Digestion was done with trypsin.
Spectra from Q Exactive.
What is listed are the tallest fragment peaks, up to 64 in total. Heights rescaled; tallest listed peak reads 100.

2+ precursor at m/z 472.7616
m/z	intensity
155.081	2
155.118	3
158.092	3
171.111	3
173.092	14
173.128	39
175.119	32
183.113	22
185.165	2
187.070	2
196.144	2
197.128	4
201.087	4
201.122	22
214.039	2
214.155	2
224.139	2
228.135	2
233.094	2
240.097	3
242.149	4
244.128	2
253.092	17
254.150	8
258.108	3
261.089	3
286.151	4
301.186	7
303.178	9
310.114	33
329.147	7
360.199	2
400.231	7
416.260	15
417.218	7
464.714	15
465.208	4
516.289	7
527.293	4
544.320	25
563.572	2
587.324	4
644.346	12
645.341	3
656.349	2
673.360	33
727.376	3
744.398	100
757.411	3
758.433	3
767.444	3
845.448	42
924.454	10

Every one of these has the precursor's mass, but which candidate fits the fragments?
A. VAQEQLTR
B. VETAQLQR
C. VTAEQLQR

C. How many b and y ions match? 3 for A, 5 for B and 8 for C.

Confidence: 0.99
Peaks accounted for:
internal-TA-H2O: 155.081
y1-NH3: 158.092
internal-TA: 173.092
a2: 173.128
y1: 175.119
b2-H2O: 183.113
internal-AE: 201.087
b2: 201.122
internal-QL-CO: 214.155
internal-EQ-H2O: 240.097
internal-QL: 242.149
b3-H2O: 254.150
internal-EQ: 258.108
y2-NH3: 286.151
y2: 303.178
internal-AEQ: 329.147
y3: 416.260
y4-NH3: 527.293
y4: 544.320
y5: 673.360
y6-NH3: 727.376
y6: 744.398
y7: 845.448
Likely interfering peptide: ADLGAVQNR (2+, m/z 472.25): b2 187.070, y3 417.218, y4 516.289, y5 587.324, y6 644.346